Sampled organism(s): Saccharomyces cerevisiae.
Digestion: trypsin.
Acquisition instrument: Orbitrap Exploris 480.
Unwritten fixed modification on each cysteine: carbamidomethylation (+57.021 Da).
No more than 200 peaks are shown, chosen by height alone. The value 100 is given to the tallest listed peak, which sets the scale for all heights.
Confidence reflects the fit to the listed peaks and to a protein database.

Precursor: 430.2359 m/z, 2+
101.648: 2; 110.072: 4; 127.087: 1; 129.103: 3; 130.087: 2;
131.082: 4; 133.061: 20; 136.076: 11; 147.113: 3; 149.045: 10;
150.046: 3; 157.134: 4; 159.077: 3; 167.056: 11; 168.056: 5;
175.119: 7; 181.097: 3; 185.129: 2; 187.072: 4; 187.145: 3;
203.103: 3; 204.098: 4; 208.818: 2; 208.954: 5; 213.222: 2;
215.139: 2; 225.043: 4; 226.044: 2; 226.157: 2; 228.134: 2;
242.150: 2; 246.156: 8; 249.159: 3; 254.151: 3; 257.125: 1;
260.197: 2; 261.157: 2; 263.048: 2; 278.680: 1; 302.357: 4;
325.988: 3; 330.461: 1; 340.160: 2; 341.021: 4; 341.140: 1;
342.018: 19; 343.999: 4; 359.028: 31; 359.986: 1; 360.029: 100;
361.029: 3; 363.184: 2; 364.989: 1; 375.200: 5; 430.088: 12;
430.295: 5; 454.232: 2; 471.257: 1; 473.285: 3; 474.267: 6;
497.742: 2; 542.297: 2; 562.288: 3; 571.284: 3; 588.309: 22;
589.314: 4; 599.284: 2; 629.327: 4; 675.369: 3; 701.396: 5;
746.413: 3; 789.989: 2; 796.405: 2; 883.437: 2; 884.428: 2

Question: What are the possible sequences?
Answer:
- GTINVEAR (very high)

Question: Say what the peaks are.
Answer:
131.08,a2
159.08,b2
175.12,y1
246.16,y2
254.15,b3-18
375.20,y3
474.27,y4
571.28,y5-17
588.31,y5
589.31,y5+i
701.40,y6

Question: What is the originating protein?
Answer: Phosphatidylethanolamine N-methyltransferase (CHO2, P05374), residues 20 to 27.

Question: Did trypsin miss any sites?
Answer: None present.

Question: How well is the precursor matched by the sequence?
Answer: The calculated m/z is 430.2352, so the error is +1.5 ppm.

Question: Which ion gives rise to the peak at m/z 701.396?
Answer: m/z 701.396 represents y6, namely the last 6 residues (INVEAR), charge 1+.